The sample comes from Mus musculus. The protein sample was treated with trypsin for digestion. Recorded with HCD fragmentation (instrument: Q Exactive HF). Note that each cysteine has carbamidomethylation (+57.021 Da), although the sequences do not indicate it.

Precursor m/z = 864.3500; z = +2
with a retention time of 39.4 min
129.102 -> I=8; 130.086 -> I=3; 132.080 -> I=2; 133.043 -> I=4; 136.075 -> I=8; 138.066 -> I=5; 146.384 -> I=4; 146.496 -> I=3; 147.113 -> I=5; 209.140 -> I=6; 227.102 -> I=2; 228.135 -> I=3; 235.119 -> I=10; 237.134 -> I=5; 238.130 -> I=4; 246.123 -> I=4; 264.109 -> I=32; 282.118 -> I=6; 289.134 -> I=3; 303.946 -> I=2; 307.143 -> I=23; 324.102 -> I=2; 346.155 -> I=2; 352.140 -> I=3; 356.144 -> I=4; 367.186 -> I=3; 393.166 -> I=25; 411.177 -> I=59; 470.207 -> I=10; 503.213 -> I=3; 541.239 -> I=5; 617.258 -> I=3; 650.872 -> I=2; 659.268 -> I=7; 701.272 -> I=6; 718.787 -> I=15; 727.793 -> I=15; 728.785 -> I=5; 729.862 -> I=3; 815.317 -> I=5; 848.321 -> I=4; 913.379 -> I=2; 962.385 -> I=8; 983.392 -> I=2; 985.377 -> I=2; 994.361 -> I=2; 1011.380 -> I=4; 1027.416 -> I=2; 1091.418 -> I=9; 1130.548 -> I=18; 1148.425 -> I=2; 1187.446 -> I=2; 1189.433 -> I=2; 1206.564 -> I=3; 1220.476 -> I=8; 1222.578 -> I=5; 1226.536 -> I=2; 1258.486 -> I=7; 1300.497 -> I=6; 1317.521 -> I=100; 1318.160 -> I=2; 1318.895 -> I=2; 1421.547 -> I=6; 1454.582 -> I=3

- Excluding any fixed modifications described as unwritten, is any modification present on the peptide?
  No, none to report.

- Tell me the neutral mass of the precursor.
  1726.685 Da, from (m/z − 1.00728) × 2.

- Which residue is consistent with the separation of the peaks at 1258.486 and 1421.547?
  The residue matching the gap of 163.061 is tyrosine (Y), residue mass 163.063.

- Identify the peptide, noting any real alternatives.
    SWHPEEFNCAYCK (99%)

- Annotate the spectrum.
  y(1)-H2O at 129.102, y(1)-NH3 at 130.086, C(cam) immonium at 133.043, Y immonium at 136.075, y(1) at 147.113, int(PE) at 227.102, int(HP) at 235.119, a(2) at 246.123, y(2)-H2O at 289.134, y(2) at 307.143, int(YC) at 324.102, int(PEE) at 356.144, b(3)-H2O at 393.166, b(3) at 411.177, y(3) at 470.207, int(PEEF) at 503.213, y(4) at 541.239, int(PEEFN) at 617.258, y(10) 2+ at 659.268, y(5) at 701.272, y(11)-H2O 2+ at 718.787, y(11) 2+ at 727.793, y(6) at 815.317, b(7) at 913.379, y(7) at 962.385, b(8) at 1027.416, y(8) at 1091.418, b(9) at 1187.446, y(9) at 1220.476, b(10) at 1258.486, y(10)-NH3 at 1300.497, y(10) at 1317.521, b(11) at 1421.547, y(11) at 1454.582

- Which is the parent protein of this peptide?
  LIM domain-binding protein 3 (Ldb3, Q9JKS4), residues 565 to 577.

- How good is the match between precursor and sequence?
  Referenced to the computed m/z of 864.3507, the error is -0.8 ppm.

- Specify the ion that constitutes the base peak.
  m/z 1317.521: y(10), the last 10 residues (PEEFNCAYCK), charge 1+.

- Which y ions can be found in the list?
  y1, y2, y3, y4, y5, y6, y7, y8, y9, y10 and y11.